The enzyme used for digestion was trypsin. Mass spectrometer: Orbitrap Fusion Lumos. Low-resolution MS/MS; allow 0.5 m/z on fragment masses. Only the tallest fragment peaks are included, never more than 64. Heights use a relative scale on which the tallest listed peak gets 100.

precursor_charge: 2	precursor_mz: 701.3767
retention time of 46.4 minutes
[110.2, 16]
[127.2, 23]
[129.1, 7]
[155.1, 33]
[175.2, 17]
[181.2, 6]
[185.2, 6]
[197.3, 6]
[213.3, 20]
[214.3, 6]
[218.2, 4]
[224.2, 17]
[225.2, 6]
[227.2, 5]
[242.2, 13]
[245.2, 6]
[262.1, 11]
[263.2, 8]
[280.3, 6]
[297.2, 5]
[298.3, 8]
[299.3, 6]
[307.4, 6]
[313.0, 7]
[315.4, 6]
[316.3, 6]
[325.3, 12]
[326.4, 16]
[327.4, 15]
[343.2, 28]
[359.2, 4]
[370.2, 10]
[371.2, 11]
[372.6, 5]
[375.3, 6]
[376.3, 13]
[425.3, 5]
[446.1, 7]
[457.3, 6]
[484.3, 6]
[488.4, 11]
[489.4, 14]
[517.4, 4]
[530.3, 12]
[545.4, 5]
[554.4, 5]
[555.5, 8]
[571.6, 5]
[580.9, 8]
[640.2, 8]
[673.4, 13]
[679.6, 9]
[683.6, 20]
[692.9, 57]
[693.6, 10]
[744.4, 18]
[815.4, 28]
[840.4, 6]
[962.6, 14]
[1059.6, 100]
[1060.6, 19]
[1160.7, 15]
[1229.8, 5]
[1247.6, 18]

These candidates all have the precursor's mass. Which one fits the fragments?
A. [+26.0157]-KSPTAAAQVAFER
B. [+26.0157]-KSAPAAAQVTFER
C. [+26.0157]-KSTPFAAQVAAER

C

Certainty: probable, 90%
Ions assigned: 1059.6 = y10, 692.9 = precursor-18^2, 155.1 = b1, 343.2 = b3, 815.4 = y8, 127.2 = a1, 1060.6 = y10+i, 1247.6 = y12, 744.4 = y7, 175.2 = y1, 224.2 = b2-18, 1160.7 = y11, 962.6 = y9, 242.2 = b2, 673.4 = y6, 530.3 = y10^2, 325.3 = b3-18, 580.9 = y11^2, 446.1 = y4, 375.3 = y3, 840.4 = b8-17, 315.4 = a3, 545.4 = y5, 1229.8 = y12-18